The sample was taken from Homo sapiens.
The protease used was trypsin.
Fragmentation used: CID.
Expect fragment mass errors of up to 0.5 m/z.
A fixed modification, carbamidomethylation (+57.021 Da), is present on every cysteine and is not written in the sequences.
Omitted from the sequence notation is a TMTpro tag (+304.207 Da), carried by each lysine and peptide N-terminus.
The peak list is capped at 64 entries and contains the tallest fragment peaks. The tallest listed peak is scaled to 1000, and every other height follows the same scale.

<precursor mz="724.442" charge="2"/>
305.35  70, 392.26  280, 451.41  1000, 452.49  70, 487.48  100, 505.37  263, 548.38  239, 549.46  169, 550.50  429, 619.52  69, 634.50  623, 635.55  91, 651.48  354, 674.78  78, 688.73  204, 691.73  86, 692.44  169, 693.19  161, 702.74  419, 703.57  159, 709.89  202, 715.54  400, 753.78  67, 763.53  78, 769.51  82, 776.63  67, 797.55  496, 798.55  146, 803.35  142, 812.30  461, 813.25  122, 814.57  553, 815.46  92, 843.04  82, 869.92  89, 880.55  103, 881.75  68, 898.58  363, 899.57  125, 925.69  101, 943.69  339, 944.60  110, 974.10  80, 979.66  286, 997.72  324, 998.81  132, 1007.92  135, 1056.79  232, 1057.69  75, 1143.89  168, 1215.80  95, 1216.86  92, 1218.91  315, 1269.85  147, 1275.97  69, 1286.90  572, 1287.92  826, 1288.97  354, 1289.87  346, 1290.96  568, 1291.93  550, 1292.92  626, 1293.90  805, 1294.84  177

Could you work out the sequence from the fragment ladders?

For the precursor at m/z 724.442 in charge state 2+, the neutral mass is 1446.869 Da.

With water plus a proton (19.018) as the starting point, the y ladder from the C-terminus reads:
y1 451.41: +432.39 = K(+304.21)
y2 550.50: +99.09 = V
y3 651.48: +100.98 = T
y4 814.57: +163.09 = Y
y5 943.69: +129.12 = E
y6 1056.79: +113.10 = L/I
End of the y ladder to MH+: 391.09 = S with the terminal +304.21

The b series goes from the N-terminus, and its starting value is a proton (1.007):
b1 392.26: +391.25 = S with the terminal +304.21
b2 505.37: +113.11 = L/I
b3 634.50: +129.13 = E
b4 797.55: +163.05 = Y
b5 898.58: +101.03 = T
b6 997.72: +99.14 = V
Taking water and the last b ion from MH+ leaves 432.15 = K(+304.21)

Assigned peptide SIEYTVK, theoretical mass 1446.858 Da. The masses do not tell L from I, so that choice is not read from the ladders.

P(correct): 99%
Peak annotations:
| m/z | ion |
|---|---|
| 451.41 | y1 |
| 634.50 | b3 |
| 814.57 | y4 |
| 797.55 | b4 |
| 550.50 | y2 |
| 715.54 | precursor-H2O 2+ |
| 898.58 | b5 |
| 651.48 | y3 |
| 943.69 | y5 |
| 997.72 | b6 |
| 979.66 | b6-H2O |
| 392.26 | b1 |
| 505.37 | b2 |
| 1056.79 | y6 |
| 798.55 | b4 iso1 |
| 998.81 | b6 iso1 |
| 899.57 | b5 iso1 |
| 944.60 | y5 iso1 |
| 880.55 | b5-H2O |
| 925.69 | y5-H2O |
| 487.48 | b2-H2O |
| 815.46 | y4 iso1 |
| 635.55 | b3 iso1 |
| 769.51 | a4 |
| 1057.69 | y6 iso1 |
| 452.49 | y1 iso1 |